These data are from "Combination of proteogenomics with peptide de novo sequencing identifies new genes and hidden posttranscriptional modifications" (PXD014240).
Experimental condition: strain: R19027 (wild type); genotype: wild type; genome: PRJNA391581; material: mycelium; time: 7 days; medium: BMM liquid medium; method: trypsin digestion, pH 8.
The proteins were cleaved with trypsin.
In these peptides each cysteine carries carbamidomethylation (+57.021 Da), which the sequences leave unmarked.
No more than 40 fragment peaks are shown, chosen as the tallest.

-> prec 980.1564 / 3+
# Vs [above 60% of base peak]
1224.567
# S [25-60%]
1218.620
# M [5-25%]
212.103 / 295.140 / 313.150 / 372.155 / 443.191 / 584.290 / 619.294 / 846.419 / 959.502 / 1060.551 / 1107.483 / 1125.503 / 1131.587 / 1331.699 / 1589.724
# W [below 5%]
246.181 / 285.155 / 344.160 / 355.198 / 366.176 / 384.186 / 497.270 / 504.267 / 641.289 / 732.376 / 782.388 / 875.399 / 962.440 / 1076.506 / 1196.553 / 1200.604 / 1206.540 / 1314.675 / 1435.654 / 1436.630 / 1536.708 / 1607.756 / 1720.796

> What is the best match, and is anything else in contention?
#1 (pyro)-QPYAPTPHSYVPNTALSATINLDEEVK (confident)

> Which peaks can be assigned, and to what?
1224.567 → b11
1218.620 → y11
1060.551 → y9
846.419 → y7
295.140 → internal PNT-H2O
1331.699 → y12
1131.587 → y10
959.502 → y8
1125.503 → b10
313.150 → internal PNT
372.155 → b3
619.294 → y5
1107.483 → b10-H2O
443.191 → b4
212.103 → internal PN
1589.724 → b15-H2O
1200.604 → y11-H2O
504.267 → y4
1607.756 → b15
732.376 → y6
384.186 → internal PNTA
344.160 → a3
1536.708 → b14
246.181 → y2
1435.654 → b13
962.440 → b9
1314.675 → y12-NH3
497.270 → internal PNTAL
875.399 → b8
641.289 → b6
1206.540 → b11-H2O

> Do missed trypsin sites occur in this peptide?
It has none.

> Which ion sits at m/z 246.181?
The peak at m/z 246.181 is the ion y2, which here means the last 2 residues (VK), charge 1+.